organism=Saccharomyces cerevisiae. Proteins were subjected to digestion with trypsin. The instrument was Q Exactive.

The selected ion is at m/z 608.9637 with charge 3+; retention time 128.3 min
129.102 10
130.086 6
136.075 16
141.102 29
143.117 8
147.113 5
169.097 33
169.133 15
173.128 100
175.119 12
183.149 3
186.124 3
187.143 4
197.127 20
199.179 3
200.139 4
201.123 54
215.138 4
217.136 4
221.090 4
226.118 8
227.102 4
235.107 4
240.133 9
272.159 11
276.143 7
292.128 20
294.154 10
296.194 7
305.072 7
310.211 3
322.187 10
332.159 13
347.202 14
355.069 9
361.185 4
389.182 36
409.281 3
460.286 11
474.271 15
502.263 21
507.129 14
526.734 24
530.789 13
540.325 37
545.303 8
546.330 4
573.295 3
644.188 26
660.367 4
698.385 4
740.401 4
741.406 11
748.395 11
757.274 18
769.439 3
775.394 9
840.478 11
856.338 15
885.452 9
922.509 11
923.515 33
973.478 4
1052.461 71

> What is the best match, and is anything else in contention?
  SIAPAYGIPVVLHSDHC[+45.9877] (prob. 99%)

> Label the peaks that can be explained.
173.128  a2
1052.461  y9
201.123  b2
389.182  internal PAYG
644.188  y5
526.734  y9²⁺
502.263  internal PAYGI
292.128  internal AYG
757.274  y6
136.075  imm(Y)
856.338  y7
507.129  y4
332.159  internal PAY
272.159  b3
240.133  internal APA
296.194  internal PVV
305.072  y2
409.281  internal IPVV
310.211  internal IPV

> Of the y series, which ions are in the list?
y2, y4, y5, y6, y7 and y9.

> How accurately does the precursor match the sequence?
Calculated m/z: 608.9639; error: -0.3 ppm.